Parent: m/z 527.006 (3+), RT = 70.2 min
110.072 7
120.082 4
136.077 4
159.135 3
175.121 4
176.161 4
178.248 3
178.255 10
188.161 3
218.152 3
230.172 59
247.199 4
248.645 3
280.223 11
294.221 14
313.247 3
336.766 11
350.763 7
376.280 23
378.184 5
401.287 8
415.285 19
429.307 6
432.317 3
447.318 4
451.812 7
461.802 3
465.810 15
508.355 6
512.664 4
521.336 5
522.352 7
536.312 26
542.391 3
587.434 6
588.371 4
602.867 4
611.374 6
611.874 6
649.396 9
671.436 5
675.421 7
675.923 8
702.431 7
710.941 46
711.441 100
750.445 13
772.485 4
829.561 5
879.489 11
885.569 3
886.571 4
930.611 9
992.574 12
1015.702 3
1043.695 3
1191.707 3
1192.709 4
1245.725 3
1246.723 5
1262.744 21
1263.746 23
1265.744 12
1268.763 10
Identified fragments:
230.172 → whole tag
294.221 → b1²⁺
350.763 → b2²⁺
376.280 → y1
415.285 → b3²⁺
465.810 → b4²⁺
522.352 → b5²⁺
536.312 → y2
587.434 → b1
649.396 → y3
750.445 → y4
829.561 → b3
879.489 → y5
930.611 → b4
992.574 → y6
1015.702 → a5
1043.695 → b5
Peptide call: (+229.16)-K(+229.16)IETIC(+57.02)K(+229.16) 0.99
Molecular formula: C62[13C]12H130N13[15N]3O18S; Explained intensity: 37%; Source protein: Formate--tetrahydrofolate ligase 1 (fhs1, Q251P8); Organism: Desulfitobacterium hafniense; Precursor neutral mass: 1577.996 Da; Stretches of unproven order: none

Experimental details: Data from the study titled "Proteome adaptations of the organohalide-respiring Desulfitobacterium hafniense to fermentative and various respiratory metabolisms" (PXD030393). Species sampled: Desulfitobacterium hafniense DCB-2. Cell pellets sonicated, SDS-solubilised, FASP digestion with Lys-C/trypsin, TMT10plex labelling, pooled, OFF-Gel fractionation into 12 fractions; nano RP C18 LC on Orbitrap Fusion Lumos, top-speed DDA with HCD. Proteolysis: trypsin. The mass spectrometer used was Orbitrap Fusion Lumos, with HCD as the fragmentation method.